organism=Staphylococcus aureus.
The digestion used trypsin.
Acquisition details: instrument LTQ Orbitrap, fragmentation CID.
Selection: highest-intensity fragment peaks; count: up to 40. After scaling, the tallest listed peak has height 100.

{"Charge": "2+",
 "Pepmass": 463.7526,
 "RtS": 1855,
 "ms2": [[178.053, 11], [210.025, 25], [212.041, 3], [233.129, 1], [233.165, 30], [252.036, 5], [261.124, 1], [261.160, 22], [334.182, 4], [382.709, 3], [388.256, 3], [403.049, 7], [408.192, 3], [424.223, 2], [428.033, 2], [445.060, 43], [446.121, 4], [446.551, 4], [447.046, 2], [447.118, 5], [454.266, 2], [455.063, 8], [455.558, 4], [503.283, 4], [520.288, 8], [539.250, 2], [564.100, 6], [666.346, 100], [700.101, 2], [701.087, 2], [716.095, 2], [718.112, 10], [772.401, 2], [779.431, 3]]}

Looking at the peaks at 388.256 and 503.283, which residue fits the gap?
Between the peaks lies a gap of 115.027, matching aspartate (D), for which the residue mass is 115.027.

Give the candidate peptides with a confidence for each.
FLYDLGAK [0.99]

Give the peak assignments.
y6 (666.35) | a2 (233.17) | b2 (261.16) | y5 (503.28) | y7 (779.43) | y4 (388.26) | b4 (539.25) | b3 (424.22)

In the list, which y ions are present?
y4, y5, y6 and y7.

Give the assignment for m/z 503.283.
m/z 503.283 is assigned as y5, that is, the last 5 residues (DLGAK), charge 1+.

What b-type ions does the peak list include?
b2, b3 and b4.

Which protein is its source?
NAD-specific glutamate dehydrogenase (gluD, Q99VD0), residues 229 to 236.